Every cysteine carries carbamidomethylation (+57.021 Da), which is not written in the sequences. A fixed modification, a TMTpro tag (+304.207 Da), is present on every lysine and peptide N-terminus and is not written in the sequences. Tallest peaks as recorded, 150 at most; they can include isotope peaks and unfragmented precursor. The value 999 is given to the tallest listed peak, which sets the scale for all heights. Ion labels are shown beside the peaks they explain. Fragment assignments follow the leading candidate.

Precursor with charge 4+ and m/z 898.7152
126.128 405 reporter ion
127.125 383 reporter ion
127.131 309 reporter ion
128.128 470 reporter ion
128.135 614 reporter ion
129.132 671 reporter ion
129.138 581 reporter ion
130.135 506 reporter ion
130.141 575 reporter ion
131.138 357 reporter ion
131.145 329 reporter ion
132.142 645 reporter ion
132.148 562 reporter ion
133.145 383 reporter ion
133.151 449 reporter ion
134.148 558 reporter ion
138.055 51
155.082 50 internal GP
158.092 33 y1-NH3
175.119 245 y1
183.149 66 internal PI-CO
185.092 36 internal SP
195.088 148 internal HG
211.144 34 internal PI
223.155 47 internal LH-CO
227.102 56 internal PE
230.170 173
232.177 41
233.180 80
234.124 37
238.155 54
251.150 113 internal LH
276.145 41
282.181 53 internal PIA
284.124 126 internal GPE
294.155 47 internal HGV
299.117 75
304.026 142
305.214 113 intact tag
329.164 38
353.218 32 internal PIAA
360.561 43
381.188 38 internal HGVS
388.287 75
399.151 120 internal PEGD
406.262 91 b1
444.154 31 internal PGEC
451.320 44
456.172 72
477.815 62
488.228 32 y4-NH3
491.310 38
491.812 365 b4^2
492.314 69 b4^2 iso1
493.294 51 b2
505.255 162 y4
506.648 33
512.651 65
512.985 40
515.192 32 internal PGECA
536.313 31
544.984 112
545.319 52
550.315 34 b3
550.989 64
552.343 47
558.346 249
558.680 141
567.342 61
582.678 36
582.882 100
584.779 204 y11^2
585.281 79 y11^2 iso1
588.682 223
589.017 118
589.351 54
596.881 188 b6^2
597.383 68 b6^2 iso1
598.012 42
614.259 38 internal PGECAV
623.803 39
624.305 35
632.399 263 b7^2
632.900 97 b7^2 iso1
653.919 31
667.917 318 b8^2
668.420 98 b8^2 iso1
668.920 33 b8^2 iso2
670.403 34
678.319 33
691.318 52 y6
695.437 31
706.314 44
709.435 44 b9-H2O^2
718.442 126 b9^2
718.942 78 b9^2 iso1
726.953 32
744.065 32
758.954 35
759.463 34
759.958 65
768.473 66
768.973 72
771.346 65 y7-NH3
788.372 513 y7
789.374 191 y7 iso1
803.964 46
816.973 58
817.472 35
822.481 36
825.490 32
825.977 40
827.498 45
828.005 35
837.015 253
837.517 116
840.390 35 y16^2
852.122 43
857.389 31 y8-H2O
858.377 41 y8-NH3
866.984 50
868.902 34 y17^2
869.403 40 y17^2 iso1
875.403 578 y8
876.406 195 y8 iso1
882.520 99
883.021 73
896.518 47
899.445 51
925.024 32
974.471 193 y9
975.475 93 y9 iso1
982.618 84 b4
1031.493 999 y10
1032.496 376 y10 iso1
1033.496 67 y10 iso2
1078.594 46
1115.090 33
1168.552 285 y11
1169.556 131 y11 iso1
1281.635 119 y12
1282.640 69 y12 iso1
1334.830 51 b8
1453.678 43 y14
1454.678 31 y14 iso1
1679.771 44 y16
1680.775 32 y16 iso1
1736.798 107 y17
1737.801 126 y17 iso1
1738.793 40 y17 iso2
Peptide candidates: {"TSGKPIAATM(ox)CIGPEGDLHGVSPGECAVR": "99%"}
Modified residues: oxidation on M10
Molecular formula: C139[13C]14H253N39[15N]4O49S3
Monoisotopic mass: 3590.8141 Da
Error: +4.9 ppm
Share of listed intensity explained: 79%
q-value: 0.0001
Precursor neutral mass: 3590.832 Da
Residues the ladder does not order: P5-I6, M10-I12, P14-E15, G16-D17, G24-E25, C26-V28

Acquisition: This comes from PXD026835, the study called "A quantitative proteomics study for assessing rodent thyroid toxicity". Biological source: Rattus norvegicus. Recorded for this sample: strain: Wistar (RjHan:WI), male; material: liver; fraction: 2. Proteolysis was carried out with trypsin. Spectra from Q Exactive HF, fragmentation method HCD.